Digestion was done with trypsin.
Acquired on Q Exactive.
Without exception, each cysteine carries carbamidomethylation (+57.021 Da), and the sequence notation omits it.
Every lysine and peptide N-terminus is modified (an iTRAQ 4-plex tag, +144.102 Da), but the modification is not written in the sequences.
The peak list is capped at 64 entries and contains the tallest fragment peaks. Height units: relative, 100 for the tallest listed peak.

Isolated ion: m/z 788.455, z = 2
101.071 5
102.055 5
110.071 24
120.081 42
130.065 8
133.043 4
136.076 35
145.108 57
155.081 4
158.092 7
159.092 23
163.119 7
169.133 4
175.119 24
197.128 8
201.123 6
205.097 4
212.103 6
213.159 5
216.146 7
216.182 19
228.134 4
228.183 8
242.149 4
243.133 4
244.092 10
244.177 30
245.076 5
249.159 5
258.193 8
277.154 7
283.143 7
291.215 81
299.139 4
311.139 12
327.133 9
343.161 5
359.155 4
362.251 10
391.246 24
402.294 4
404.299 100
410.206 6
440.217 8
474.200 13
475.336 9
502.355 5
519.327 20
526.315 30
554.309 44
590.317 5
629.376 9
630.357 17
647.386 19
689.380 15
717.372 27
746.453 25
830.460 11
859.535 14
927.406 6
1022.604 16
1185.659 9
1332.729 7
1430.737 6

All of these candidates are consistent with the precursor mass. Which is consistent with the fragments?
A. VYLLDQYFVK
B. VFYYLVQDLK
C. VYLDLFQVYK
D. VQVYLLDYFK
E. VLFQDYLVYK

B, which is VFYYLVQDLK. b and y ions matched: 3 for A, 14 for B, 3 for C, 3 for D and 3 for E.

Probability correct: 99%
Peak identities:
  404.30 y2
  291.22 y1
  145.11 tag ion
  554.31 b3
  120.08 immonium F
  136.08 immonium Y
  244.18 b1
  526.32 a3
  717.37 b4
  746.45 y5
  391.25 b2
  519.33 y3
  647.39 y4
  216.18 a1
  630.36 y4-17
  1022.60 y7
  689.38 a4
  859.54 y6
  474.20 internal-FYY
  311.14 internal-FY
  830.46 b5
  244.09 internal-QD
  327.13 internal-YY
  1185.66 y8
  629.38 y4-18
  440.22 internal-YYL
  283.14 internal-FY-28
  1332.73 y9
  277.15 internal-YL
  249.16 internal-YL-28
  343.16 internal-VQD
  101.07 immonium Q
  213.16 internal-LV
  299.14 internal-YY-28
  228.13 internal-VQ